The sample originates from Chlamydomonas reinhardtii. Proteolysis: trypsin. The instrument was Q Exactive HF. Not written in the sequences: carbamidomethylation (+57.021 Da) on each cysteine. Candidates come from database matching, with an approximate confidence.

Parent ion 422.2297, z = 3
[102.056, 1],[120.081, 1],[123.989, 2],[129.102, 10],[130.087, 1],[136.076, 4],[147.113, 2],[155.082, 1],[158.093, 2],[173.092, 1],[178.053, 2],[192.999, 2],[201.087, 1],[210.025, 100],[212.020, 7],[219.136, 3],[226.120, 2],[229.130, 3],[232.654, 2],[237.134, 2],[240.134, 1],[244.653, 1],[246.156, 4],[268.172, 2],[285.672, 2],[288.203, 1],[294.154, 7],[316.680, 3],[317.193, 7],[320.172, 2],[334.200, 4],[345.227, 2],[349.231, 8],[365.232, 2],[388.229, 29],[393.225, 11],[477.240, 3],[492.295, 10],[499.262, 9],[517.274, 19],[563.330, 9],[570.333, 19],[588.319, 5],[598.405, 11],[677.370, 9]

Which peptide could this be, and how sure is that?
GVHVVANAEAAAR
Certainty: 0.99

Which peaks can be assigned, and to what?
102.056 immonium E, 129.102 a2, 158.093 y1-NH3, 173.092 internal-AE-CO, 201.087 internal-AE, 229.130 y2-NH3, 237.134 internal-VH, 246.156 y2, 294.154 b3, 317.193 y3, 365.232 a4, 388.229 y4, 393.225 b4, 492.295 b5, 499.262 y5-H2O, 517.274 y5, 563.330 b6, 588.319 y6, 677.370 b7

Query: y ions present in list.
y2, y3, y4, y5 and y6.